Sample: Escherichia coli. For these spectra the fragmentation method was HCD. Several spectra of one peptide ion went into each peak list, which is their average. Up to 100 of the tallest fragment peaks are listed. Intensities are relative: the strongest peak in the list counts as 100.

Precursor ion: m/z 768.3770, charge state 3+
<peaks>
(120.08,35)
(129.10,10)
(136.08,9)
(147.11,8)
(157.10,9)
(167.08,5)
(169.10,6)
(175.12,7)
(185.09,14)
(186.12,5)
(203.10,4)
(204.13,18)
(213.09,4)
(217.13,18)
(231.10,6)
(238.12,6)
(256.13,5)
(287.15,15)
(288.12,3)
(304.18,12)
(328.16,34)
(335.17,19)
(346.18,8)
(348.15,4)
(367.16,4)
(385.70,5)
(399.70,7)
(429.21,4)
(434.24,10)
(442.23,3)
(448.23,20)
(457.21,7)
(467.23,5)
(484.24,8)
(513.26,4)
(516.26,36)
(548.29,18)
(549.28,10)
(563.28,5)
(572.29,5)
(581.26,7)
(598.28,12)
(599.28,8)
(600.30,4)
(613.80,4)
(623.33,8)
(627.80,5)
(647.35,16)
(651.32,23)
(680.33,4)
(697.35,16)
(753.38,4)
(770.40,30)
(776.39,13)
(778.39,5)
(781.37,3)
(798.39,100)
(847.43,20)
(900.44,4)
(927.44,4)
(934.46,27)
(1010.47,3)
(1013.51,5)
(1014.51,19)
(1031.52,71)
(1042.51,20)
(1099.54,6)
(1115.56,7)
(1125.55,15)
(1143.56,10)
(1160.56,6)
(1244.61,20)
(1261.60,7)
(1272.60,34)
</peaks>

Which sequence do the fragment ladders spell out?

The precursor's neutral mass is 2302.109 Da, given m/z 768.3770 and charge 3+.

y series, read from the C-terminus, beginning at water plus a proton (19.018):
y1 147.11: +128.09 = K
y2 204.13: +57.02 = G
y3 335.17: +131.04 = M
y4 434.24: +99.07 = V
y5 548.29: +114.05 = N
y6 647.35: +99.06 = V
y7 776.39: +129.04 = E
y8 847.43: +71.04 = A
y9 934.46: +87.03 = S
y10 1031.52: +97.06 = P
y11 1160.56: +129.04 = E
y12 1261.60: +101.04 = T
Gap from the last y ion to MH+: 1041.52 = unidentified residues

Series: b; read from: N-terminus; start: a proton (1.007):
b2 304.18: +303.17 = tentatively F + R, order unknown
b? 651.32: +347.14 = unidentified residues
b? 798.39: +147.07 = F
b? 1042.51: +244.12 = tentatively F + P, or L/I + M, order unknown
b? 1143.56: +101.05 = T
b? 1272.60: +129.04 = E

So far the sequence reads [303.17][347.14]F[244.12]TEPSAEVNVMGK, with masses in place of the unread parts.

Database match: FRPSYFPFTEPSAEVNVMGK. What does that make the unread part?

- FR: calculated 303.170, observed 303.17
- PSY: calculated 347.148, observed 347.14
- PF: calculated 244.121, observed 244.12
The peptide's calculated mass is 2302.109 Da.

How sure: 0.99
Identified fragments:
immonium F: 120.08
y1-H2O: 129.10
immonium Y: 136.08
y1: 147.11
int(PS-CO): 157.10
int(PS-H2O): 167.08
int(PS): 185.09
y2-H2O: 186.12
int(TE-CO): 203.10
y2: 204.13
int(TE-H2O): 213.09
int(TE): 231.10
int(PSA-H2O): 238.12
int(PSA): 256.13
b2-NH3: 287.15
int(SAE): 288.12
b2: 304.18
int(PFT-H2O): 328.16
y3: 335.17
int(PFT): 346.18
int(PSY): 348.15
b6²⁺: 399.70
y4: 434.24
int(EVNV): 442.23
b7²⁺: 448.23
int(PSAEV): 484.24
y10²⁺: 516.26
y5: 548.29
y5 iso1: 549.28
b9-H2O²⁺: 563.28
b9²⁺: 572.29
int(PSAEVN): 598.28
int(PSAEVN) iso1: 599.28
a5: 623.33
b10-H2O²⁺: 627.80
y6: 647.35
b5: 651.32
a6: 770.40
y7: 776.39
b6-NH3: 781.37
b6: 798.39
y8: 847.43
y9: 934.46
y10-H2O: 1013.51
a8: 1014.51
y10: 1031.52
b8: 1042.51
a9: 1115.56
b9-H2O: 1125.55
b9: 1143.56
y11: 1160.56
a10: 1244.61
y12: 1261.60
b10: 1272.60